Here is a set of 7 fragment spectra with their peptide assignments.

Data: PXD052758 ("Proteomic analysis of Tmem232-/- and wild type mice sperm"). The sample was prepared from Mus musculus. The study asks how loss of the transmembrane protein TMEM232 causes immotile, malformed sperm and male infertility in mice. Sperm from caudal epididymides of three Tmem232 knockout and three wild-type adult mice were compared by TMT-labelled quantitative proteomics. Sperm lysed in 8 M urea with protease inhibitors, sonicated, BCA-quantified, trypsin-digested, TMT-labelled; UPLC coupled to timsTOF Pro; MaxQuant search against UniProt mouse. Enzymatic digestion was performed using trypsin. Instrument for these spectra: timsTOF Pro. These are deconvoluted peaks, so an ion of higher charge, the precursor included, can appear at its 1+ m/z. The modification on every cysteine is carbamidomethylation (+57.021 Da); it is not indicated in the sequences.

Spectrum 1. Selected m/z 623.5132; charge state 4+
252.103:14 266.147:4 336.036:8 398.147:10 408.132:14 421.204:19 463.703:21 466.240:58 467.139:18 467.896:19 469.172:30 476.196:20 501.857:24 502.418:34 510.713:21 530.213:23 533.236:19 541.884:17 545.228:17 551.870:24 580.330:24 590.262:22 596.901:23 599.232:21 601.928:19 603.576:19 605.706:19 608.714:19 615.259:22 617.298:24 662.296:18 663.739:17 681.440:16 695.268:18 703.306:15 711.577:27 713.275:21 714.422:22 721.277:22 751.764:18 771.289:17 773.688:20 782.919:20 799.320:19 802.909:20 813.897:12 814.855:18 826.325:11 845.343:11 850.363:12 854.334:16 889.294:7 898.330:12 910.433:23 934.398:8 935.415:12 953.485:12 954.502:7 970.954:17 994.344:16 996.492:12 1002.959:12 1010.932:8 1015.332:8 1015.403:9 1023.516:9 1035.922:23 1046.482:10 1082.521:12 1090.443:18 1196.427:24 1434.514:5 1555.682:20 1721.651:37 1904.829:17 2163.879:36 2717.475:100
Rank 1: DPVCDTDHMEHSNLCTLYQR, high
Calculated mass: 2490.0362 Da
Observed mass: 2490.024 Da
Stretches of unproven order: D1-V3, C4-D5, D7-N13, C15-L17, Y18-R20
Fragment ions:
y3 +YQR	466.24
y7	953.49
y14+++	601.93
y15 +T	1904.83
y17++ +CD	1090.44
b14++	826.33

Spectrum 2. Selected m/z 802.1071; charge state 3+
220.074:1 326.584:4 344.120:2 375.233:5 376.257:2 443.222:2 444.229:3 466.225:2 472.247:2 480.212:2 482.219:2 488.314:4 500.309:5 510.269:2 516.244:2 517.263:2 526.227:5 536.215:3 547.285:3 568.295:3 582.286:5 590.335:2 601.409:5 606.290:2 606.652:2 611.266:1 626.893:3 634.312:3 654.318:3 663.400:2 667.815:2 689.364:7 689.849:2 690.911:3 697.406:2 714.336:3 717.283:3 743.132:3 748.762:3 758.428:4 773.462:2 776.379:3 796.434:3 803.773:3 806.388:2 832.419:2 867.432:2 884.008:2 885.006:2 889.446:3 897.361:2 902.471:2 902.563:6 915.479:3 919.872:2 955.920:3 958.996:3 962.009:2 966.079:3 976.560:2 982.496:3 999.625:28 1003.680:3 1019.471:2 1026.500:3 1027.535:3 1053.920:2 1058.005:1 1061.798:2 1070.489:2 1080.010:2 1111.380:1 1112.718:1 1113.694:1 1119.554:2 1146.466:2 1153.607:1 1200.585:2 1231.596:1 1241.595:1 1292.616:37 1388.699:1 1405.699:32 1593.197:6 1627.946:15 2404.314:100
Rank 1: (pyro)-QWLDLHLHHEIPTSLLILSR, very high
Calculated mass: 2403.3063 Da
Observed mass: 2403.299 Da
Stretches of unproven order: Q1-D4, L5-H6, T13-L15, L18-R20
Fragment ions:
y3 +LSR	375.23
y4 +I	488.31
y5 +L	601.41
y8 +TSL	902.56
y9 +P	999.63
y9++	500.31
y10 +I	1112.72
y13++ +HHE	758.43
b4	526.23
b6 +LH	776.38
b7 +L	889.45
b8 +H	1026.50
b9++ +H	582.29
b10 +E	1292.62
b11 +I	1405.70
b15++	902.47
b16++ +L	959.00
b11-NH3	1388.70
precursor-NH3+++	796.43
precursor	2404.31

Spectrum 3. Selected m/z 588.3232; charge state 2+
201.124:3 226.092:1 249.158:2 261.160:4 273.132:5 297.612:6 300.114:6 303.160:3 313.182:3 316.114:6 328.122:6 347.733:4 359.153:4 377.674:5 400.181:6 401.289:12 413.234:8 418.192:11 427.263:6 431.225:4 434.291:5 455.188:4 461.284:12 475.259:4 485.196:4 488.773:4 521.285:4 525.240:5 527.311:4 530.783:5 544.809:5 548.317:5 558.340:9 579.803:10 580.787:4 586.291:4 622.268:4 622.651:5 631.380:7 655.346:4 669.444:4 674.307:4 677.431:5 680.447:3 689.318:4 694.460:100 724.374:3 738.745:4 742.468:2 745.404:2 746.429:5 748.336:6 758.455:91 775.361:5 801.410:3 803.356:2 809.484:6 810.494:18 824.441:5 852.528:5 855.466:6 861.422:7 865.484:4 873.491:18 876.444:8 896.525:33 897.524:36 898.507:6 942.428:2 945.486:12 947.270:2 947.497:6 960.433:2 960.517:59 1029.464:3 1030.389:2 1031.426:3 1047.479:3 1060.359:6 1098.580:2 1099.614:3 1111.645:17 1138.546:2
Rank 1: SKSDPIM(ox)LLR, very high
Calculated mass: 1174.6380 Da
Observed mass: 1174.632 Da
Stretches of unproven order: P5-I6, L8-R10
Fragment ions:
y3 +LLR	401.29
y4 +M(ox)	548.32
y6 +PI	758.46
y7 +D	873.49
y8 +S	960.52
y9++ +K	544.81
b4	418.19
b7 +PIM(ox)	775.36
y6-CH4SO	694.46
y7-CH4SO	809.48
y7-H2O	855.47
b4-H2O	400.18
precursor-NH3++	579.80

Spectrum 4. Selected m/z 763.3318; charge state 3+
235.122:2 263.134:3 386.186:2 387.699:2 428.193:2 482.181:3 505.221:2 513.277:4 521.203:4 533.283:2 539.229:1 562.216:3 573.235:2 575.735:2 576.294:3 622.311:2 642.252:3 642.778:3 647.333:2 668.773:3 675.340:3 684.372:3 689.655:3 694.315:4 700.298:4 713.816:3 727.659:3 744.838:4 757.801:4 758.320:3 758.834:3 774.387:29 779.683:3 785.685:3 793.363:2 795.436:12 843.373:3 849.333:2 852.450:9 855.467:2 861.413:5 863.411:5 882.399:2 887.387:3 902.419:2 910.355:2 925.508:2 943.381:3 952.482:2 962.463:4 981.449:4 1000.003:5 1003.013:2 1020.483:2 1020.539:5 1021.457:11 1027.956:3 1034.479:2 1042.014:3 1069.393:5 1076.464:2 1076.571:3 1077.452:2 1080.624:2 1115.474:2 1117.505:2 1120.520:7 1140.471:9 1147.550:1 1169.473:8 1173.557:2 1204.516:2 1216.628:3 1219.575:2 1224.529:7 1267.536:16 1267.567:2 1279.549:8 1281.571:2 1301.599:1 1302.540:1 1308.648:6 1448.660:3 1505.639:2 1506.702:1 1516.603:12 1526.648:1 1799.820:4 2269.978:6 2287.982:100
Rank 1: HPKCPECCVVCSPGSFNPR, high
Calculated mass: 2286.9755 Da
Observed mass: 2286.974 Da
Stretches of unproven order: H1-P2, K3-C8, P13-S15, F16-R19
Fragment ions:
y4	533.28
y7 +PGS	774.39
y7++	387.70
y8 +S	861.41
y9 +C	1021.46
y10 +V	1120.52
y11 +V	1219.58
b2 +HP	235.12
b8	1069.39
b10 +VV	1267.54
b12++ +CS	757.80
b9-H2O++	575.74
b16-NH3++	943.38
precursor	2287.98
int PKC	386.19

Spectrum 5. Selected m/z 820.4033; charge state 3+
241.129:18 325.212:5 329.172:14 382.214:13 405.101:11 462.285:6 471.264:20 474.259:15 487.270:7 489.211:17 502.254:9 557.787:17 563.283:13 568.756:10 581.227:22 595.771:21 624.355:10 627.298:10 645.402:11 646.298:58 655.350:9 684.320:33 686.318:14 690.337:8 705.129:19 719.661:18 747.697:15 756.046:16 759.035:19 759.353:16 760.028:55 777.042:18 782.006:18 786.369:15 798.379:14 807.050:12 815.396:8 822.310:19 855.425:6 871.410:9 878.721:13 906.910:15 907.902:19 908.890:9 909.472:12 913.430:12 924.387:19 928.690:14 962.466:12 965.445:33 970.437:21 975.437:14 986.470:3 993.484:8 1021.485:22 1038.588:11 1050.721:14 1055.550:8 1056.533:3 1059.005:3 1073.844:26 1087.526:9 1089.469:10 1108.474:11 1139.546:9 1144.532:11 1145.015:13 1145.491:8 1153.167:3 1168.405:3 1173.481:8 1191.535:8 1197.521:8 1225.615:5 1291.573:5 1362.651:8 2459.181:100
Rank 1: IAPHIIYCSITGYGQTGPMSHR, high
Calculated mass: 2458.1886 Da
Observed mass: 2458.188 Da
Stretches of unproven order: I1-I6, Y7-S9, G12-Y13, Q15-T16, P18-R22
Fragment ions:
y5	627.30
y6 +G	684.32
y8 +QT	913.43
y9 +G	970.44
y11++ +GY	595.77
y12 +T	1291.57
y12++	646.30
y16++	907.90
b6	645.40
b9 +YCS	1055.55
precursor	2459.18

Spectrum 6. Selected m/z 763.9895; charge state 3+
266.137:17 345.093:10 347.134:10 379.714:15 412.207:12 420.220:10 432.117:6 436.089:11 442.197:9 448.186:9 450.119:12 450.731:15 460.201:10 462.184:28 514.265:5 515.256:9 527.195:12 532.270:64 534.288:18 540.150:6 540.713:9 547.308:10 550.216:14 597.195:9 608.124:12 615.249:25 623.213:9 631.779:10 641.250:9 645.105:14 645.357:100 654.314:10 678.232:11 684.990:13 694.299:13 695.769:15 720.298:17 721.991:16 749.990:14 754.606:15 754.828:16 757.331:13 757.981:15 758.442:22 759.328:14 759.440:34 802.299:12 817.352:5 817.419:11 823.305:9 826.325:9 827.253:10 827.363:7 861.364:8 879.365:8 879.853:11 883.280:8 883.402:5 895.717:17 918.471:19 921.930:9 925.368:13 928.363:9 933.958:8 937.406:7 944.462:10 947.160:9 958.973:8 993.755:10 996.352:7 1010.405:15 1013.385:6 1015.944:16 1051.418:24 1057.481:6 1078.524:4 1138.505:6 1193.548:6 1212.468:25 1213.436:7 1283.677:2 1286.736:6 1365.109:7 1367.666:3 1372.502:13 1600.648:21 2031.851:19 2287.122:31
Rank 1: CVHHTQCSSDCCLIDLER, very high
Calculated mass: 2288.9395 Da
Observed mass: 2288.947 Da
Stretches of unproven order: C1-V2, H3-C7, D15-R18
Fragment ions:
y4	532.27
y5 +I	645.36
y6 +L	758.44
y7 +C	918.47
y8 +C	1078.52
y9 +D	1193.55
y16++	1015.94
b7++	462.18
b8 +S	1010.41
b10 +SD	1212.47
b11 +C	1372.50
b13++ +CL	823.31
b14++ +I	879.85
y4-H2O	514.27
y4-NH3	515.26
y7-H2O++	450.73
y10-H2O++	631.78
b9-NH3++	540.71
b11-NH3++	678.23
b15-H2O++	928.36
precursor-H2O+++	757.98

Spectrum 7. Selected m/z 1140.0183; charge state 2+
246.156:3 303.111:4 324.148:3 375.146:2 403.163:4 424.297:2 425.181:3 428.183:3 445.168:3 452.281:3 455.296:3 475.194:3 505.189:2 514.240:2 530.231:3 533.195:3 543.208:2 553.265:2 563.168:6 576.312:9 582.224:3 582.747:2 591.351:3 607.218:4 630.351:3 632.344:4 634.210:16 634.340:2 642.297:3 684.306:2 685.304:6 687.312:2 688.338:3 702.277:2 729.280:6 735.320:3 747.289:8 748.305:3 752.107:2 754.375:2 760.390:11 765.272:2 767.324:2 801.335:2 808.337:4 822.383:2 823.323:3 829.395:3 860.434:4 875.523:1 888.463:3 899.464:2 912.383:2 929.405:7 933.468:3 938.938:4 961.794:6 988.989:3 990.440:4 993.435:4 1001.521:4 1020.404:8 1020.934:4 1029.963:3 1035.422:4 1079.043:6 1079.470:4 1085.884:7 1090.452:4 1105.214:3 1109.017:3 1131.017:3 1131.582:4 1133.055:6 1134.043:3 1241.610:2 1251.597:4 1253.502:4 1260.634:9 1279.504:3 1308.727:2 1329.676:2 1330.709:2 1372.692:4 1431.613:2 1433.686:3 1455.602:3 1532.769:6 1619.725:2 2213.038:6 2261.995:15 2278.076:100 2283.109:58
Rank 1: DTGECAICLEELQQGDTIAR, very high
Calculated mass: 2278.0206 Da
Observed mass: 2278.022 Da
Stretches of unproven order: D1-E4, G15-I18, A19-R20
Fragment ions:
y2 +AR	246.16
y6	632.34
y7 +Q	760.39
y8 +Q	888.46
y9 +L	1001.52
y12 +LEE	1372.69
y16++	938.94
b5	563.17
b6 +A	634.21
b7 +I	747.29
b9 +CL	1020.40
y11-H2O	1241.61
b7-H2O	729.28
precursor-H2O++	1131.02